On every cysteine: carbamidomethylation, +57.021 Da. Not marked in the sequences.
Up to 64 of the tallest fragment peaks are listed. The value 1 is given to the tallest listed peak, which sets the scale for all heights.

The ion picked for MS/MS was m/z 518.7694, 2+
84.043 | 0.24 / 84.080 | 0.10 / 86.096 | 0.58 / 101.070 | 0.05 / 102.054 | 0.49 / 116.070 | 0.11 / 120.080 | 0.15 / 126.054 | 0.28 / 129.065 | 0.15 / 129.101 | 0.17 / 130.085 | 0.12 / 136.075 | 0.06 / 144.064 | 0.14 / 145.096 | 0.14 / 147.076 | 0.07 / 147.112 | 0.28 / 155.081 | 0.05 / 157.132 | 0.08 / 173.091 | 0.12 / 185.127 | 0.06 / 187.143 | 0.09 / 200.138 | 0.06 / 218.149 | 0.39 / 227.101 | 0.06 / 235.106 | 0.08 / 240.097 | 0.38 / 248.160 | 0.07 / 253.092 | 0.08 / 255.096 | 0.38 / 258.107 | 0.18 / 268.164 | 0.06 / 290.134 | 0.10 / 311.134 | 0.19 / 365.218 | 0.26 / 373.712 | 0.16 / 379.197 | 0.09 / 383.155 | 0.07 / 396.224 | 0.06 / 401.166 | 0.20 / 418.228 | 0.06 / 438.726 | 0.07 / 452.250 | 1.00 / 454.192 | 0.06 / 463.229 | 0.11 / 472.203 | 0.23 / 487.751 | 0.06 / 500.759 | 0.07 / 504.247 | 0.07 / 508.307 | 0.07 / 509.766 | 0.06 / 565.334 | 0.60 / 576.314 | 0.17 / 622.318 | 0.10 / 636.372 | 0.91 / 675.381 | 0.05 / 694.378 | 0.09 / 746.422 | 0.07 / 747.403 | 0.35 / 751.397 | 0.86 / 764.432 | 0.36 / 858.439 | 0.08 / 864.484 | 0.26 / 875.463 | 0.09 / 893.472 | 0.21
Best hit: VEGDALFSAK 0.95
Monoisotopic mass: 1035.5237 Da
Error: +0.6 ppm
Share of listed intensity explained: 54%
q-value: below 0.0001
Protein: Endonuclease/exonuclease/phosphatase family protein (TGME49_293190, A0A125YFF2)
Protein's organism: Toxoplasma gondii
Neutral mass: 1035.524 Da
Peak identities:
  452.250 y4
  636.372 y6
  751.397 y7
  565.334 y5
  86.096 immonium L/I
  102.054 immonium E
  218.149 y2
  147.112 y1
  84.043 immonium E-18
  472.203 b5
  401.166 b4
  129.101 y1-18
  120.080 immonium F
  130.085 y1-17
  84.080 immonium K-17
  235.106 FS internal
  157.132 AL-28 internal
  383.155 b4-18
  454.192 b5-18
  200.138 y2-18
  509.766 parent-18^2+
  185.127 AL internal
Probable second peptide in the scan: DHPILVEEGFAEAK, charge 3, m/z 518.93; its peaks: b2 253.092, y4 418.228, b4 463.229, b5 576.314, y6 622.318, b6 675.381

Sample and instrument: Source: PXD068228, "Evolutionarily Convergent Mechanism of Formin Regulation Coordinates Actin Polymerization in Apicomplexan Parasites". This one is from Toxoplasma gondii ME49. The sample: strain: ME49; extract: in-gel tryptic digest. enzyme=trypsin. Instrument of acquisition: Orbitrap Eclipse.